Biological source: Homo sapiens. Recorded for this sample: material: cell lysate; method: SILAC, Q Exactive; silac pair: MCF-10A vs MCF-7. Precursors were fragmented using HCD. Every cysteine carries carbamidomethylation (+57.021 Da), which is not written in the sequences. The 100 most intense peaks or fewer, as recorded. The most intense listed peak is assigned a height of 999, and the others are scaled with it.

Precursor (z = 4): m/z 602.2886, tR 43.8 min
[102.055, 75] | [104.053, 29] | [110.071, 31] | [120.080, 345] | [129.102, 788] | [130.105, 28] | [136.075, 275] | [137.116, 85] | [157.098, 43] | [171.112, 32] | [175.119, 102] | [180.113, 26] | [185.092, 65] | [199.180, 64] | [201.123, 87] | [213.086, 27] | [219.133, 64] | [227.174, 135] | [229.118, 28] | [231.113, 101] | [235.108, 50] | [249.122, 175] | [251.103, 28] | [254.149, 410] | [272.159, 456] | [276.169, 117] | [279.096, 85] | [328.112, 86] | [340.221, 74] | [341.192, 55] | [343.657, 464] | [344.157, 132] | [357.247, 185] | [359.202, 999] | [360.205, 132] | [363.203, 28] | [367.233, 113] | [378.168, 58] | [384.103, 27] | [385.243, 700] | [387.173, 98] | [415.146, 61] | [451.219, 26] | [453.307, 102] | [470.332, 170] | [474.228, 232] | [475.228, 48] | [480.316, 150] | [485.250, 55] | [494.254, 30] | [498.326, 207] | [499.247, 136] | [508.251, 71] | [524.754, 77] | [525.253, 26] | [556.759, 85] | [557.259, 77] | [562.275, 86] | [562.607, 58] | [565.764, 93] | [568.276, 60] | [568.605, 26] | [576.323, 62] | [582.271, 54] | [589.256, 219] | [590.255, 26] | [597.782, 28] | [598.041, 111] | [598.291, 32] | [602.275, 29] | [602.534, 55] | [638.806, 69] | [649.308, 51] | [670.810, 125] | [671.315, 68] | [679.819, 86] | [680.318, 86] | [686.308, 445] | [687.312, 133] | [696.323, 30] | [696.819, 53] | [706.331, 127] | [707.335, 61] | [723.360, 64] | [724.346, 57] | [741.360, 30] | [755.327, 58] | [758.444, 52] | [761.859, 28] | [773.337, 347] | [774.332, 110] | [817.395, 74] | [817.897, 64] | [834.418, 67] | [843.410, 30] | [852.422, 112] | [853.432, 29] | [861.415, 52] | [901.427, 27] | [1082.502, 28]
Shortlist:
- EFFRSGKYDLDFKSPDDPSR: 0.99
Chemical formula: C108H156N28O35
Theoretical neutral mass: 2405.1288 Da
Matched intensity: 57%
Cleavages seen: 11 of 19
From protein: Alpha-enolase (ENO1, P06733)
Residues: 250-269
Taxon: Homo sapiens
Precursor neutral mass: 2405.125 Da
Order taken from the database: E1-Y8, P18-S19
Fragment matches: y3 359.202, y6²⁺ 343.657, y6 686.308, y7 773.337, imm. F 120.080, imm. Y 136.075, y4 474.228, y5 589.256, a2 249.122, b8-H2O²⁺ 499.247, y6 M+1 687.312, y3 M+1 360.205, y6²⁺ M+1 344.157, b6-H2O 706.331, b11-H2O²⁺ 670.810, int. FK 276.169, y1 175.119, y7²⁺ 387.173, b9²⁺ 565.764, int. DL-CO 201.123, b11²⁺ 679.819, b11²⁺ M+1 680.318, b4-H2O 562.275, int. PDD 328.112, int. YD 279.096, b9-H2O²⁺ 556.759, y9²⁺ 524.754, b9-H2O²⁺ M+1 557.259, a1 102.055, b13²⁺ 817.395, b8²⁺ 508.251, y11²⁺ 638.806, b11-H2O²⁺ M+1 671.315, b7-H2O 834.418, int. SP 185.092, b13²⁺ M+1 817.897, b6-H2O M+1 707.335, int. SPDD 415.146, y7-H2O²⁺ 378.168, y7-H2O 755.327, y3-H2O 341.192, y10²⁺ 582.271, b5-H2O 649.308, y4 M+1 475.228, int. SP-CO 157.098, y12²⁺ 696.323, int. DL 229.118, int. YD-CO 251.103, parent-H2O⁴⁺ 597.782, int. FKS 363.203, int. PD 213.086, y8 901.427, y5 M+1 590.255, y9²⁺ M+1 525.253, y8²⁺ 451.219